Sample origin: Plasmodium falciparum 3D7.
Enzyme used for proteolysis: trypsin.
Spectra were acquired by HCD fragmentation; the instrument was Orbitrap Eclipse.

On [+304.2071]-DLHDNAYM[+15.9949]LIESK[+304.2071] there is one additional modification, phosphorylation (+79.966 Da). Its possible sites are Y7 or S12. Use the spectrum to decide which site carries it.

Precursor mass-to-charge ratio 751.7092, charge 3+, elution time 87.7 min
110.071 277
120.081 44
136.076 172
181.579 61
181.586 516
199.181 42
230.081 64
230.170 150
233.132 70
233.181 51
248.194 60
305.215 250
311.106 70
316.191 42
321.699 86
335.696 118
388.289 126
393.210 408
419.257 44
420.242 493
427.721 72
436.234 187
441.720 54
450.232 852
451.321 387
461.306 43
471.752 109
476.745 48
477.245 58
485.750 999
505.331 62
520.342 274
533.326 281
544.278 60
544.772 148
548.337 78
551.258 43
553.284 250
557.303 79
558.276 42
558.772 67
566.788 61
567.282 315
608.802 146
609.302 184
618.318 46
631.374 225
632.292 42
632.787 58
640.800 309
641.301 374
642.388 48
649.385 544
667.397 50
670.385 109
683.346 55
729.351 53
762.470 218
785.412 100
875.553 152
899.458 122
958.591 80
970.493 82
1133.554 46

The modification resides on S12; written in full, [+304.2071]-DLHDNAYM[+15.9949]LIES[+79.9663]K[+304.2071]. Looking at b7²⁺ at 567.282, b8²⁺ at 640.800 and b7 at 1133.554, the match is with S12, not with Y7.

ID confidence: high
Identified fragments: y1 = 451.32, y2 = 618.32, b1 = 420.24, b2 = 533.33, b3 = 670.39, b3²⁺ = 335.70, b4 = 785.41, b4²⁺ = 393.21, b5 = 899.46, b5²⁺ = 450.23, b6 = 970.49, b6²⁺ = 485.75, b7 = 1133.55, b7²⁺ = 567.28, b8²⁺ = 640.80, y2-H3PO4 = 520.34, y3-H3PO4 = 649.39, y3-H2O = 729.35, y4-H3PO4 = 762.47, y5-H3PO4 = 875.55, b5-NH3²⁺ = 441.72, b6-H2O²⁺ = 476.75, b7-H2O²⁺ = 558.28, b7-NH3²⁺ = 558.77, b8-NH3²⁺ = 632.29, a2 = 505.33, a3 = 642.39, internal YM[+15.9949] = 311.11, imm(H) = 110.07, imm(Y) = 136.08, tag ion = 305.22, b8-NH3²⁺ M+1 = 632.79, b8²⁺ M+1 = 641.30